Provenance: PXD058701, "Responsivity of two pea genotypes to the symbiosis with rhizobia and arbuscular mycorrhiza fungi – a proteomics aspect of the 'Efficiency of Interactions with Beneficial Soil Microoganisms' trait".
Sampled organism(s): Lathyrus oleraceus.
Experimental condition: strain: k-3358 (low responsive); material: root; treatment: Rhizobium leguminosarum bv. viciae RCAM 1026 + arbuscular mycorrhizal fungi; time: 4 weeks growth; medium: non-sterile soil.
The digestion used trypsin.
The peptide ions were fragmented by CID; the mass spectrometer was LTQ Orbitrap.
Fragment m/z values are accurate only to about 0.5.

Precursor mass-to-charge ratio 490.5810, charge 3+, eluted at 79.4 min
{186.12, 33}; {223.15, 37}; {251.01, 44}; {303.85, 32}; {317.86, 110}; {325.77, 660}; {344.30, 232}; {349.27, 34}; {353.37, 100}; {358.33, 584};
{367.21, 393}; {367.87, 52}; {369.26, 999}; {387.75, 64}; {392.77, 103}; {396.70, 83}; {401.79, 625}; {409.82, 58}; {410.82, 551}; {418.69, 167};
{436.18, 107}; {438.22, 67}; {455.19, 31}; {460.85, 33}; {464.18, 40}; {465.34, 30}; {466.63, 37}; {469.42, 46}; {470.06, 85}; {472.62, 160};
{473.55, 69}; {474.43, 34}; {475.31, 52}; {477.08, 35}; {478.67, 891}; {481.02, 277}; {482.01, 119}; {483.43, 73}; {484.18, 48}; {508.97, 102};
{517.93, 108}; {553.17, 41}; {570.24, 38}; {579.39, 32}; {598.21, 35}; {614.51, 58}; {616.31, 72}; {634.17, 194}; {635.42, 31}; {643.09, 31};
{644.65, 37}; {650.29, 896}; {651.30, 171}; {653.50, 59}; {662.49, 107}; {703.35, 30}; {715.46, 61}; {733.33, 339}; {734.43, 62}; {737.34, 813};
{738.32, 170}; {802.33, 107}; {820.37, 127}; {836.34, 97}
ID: GKSYPTVSPDYQK
ID confidence: firm, 99%
Mods: none
Calculated mass: 1468.7198 Da
Precursor error: +0.9 ppm
Bonds covered: 10 of 12
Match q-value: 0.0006
From protein: L-ascorbate peroxidase, cytosolic (APX1, P48534)
Protein positions: 2-14
Organism: Pisum sativum
Precursor neutral mass: 1468.721 Da
Order taken from the database: G1-K2, S3-Y4
Identified fragments: y3 (438.22); y4 (553.17); y5 (650.29); y5 2+ (325.77); y6 (737.34); y6 2+ (369.26); y7 (836.34); y7 2+ (418.69); y8 2+ (469.42); y9 2+ (517.93); b2 (186.12); b4 (436.18); b6 2+ (317.86); b7 (733.33); b7 2+ (367.21); b8 (820.37); b8 2+ (410.82); b11 2+ (598.21); b12 2+ (662.49); y9-H2O 2+ (508.97); b6-H2O (616.31); b7-H2O 2+ (358.33); b8-H2O (802.33); b8-H2O 2+ (401.79); y5 isotope (651.30); b7 isotope (734.43); y6 isotope (738.32)